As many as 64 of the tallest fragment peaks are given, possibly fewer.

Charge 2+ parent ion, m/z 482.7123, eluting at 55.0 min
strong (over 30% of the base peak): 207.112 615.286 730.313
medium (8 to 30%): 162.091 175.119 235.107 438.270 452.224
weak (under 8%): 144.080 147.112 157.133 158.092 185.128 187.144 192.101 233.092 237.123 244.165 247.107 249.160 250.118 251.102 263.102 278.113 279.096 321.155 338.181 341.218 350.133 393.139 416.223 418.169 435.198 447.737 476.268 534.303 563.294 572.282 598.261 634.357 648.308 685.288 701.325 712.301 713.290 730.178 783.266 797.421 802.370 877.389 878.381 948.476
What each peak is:
175.119,y1+
338.181,y2+
452.224,y3+
615.286,y4+
730.313,y5+
877.389,y6+
235.107,b2+
350.133,b3+
158.092,y1-NH3+
321.155,y2-NH3+
435.198,y3-NH3+
598.261,y4-NH3+
712.301,y5-H2O+
713.290,y5-NH3+
207.112,a2+
250.118,int(YN-CO)
251.102,int(DY-CO)
263.102,int(FD)
278.113,int(YN)
279.096,int(DY)
393.139,int(DYN)
Possible identities: {"SFDYNYR": "confident"}
Modifications: none
Error: +1.5 ppm
Cleavages seen: 6 of 6
Neutral mass: 963.410 Da
Residues whose order the peaks leave open: none

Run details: organism=Rattus norvegicus. Experimental condition: material: beta cell line (insulinoma cells); extract: anti-FLAG co-immunoprecipitate, on-bead tryptic digest. The enzyme used for digestion was trypsin. Fragment spectra were generated by HCD and measured on Q Exactive.